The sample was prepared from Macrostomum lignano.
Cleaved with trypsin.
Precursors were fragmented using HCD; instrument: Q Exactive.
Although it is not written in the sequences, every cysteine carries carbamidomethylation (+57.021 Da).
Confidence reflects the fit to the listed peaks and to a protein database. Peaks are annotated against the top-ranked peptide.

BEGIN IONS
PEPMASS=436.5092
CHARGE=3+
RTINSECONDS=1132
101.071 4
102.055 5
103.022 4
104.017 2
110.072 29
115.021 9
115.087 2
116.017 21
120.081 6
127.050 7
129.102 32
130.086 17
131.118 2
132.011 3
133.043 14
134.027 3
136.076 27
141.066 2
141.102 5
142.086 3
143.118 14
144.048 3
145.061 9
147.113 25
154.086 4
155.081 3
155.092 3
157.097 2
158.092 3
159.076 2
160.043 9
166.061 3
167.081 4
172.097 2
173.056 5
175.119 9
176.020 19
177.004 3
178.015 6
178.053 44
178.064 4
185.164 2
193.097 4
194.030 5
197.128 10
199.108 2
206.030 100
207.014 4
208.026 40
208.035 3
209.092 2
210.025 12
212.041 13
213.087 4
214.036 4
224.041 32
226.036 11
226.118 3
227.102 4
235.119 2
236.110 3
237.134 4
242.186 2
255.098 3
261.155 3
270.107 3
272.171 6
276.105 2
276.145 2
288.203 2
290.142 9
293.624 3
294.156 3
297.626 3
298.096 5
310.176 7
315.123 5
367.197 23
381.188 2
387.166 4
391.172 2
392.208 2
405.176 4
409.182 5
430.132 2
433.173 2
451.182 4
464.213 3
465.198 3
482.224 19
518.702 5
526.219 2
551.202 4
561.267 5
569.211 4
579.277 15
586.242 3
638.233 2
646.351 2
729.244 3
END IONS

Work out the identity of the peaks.
147.113: y1
310.176: y2
367.197: y3
482.224: y4
579.277: y5
290.142: y5++
518.702: y8++
173.056: b2
409.182: b4
569.211: b5
729.244: b6
129.102: y1-H2O
130.086: y1-NH3
464.213: y4-H2O
465.198: y4-NH3
391.172: b4-H2O
551.202: b5-H2O
276.105: b5-H2O++
145.061: a2
381.188: a4
270.107: PN(deam)G internal
294.156: GVH internal
433.173: PN(deam)GY internal
110.072: Imm-H
133.043: Imm-C(cam)
136.076: Imm-Y

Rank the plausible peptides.
DGVHCCPN(deam)GYK - confident

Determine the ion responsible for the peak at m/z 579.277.
What appears at m/z 579.277 is y5, namely the last 5 residues (PNGYK), charge 1+.

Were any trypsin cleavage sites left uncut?
Count: 0.

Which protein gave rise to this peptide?
Granulins domain-containing protein (BOX15_Mlig012272g1, A0A267DUB2), residues 662 to 672 (not unique: other genes encoding it, 5).